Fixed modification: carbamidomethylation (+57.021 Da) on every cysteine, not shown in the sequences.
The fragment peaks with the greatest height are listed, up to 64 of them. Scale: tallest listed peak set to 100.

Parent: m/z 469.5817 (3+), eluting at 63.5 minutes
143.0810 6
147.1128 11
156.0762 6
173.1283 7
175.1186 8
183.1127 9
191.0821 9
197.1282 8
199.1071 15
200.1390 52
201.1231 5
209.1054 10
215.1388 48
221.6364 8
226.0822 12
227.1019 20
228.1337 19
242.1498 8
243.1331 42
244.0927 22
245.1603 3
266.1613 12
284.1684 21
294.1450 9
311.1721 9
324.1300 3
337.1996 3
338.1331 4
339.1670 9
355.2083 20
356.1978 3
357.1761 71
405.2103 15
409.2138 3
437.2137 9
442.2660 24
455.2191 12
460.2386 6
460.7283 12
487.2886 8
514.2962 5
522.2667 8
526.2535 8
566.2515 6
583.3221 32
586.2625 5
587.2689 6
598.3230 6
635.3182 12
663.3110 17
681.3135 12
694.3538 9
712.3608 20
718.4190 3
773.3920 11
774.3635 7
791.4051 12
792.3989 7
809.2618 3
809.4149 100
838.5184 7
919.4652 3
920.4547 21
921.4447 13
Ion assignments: 809.4149 is y_7, 357.1761 is b_3, 200.1390 is int NI-CO, 215.1388 is a_2, 243.1331 is b_2, 583.3221 is y_5, 244.0927 is int EN, 284.1684 is y_2, 227.1019 is int PE, 355.2083 is y_3, 712.3608 is y_6, 228.1337 is int NI, 663.3110 is int PELDAH, 405.2103 is y_7^2, 199.1071 is int PE-CO, 791.4051 is y_7-H2O, 226.0822 is int EN-H2O, 266.1613 is y_2-H2O, 460.7283 is y_8-NH3^2, 147.1128 is y_1, 339.1670 is b_3-H2O, 437.2137 is int LDAH, 694.3538 is y_6-H2O, 242.1498 is int IQ, 526.2535 is int PELDA, 460.2386 is y_8-H2O^2, 598.3230 is b_5, 324.1300 is int DAH, 919.4652 is y_8-H2O, 337.1996 is y_3-H2O
Peptide call: LENIQPELDAHK (confident, 99%)
Modifications: none
Formula: C61H99N17O21
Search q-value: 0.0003
From protein: dTDP-glucose 4,6-dehydratase (rmlB, Q6MLY4)
Position in protein: 46-57
Taxon: Bdellovibrio bacteriovorus
Order not fixed by the main ion series: L1-E2, I4-Q5, L8-D9

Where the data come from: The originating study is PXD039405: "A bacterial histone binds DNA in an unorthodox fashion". Recorded for this sample: organism: Bdellovibrio bacteriovorus; material: cells; extract: whole cell extract; method: Q Exactive, HCD, 120 min gradient. Peptides were produced with trypsin as the protease. The method of fragmentation was HCD.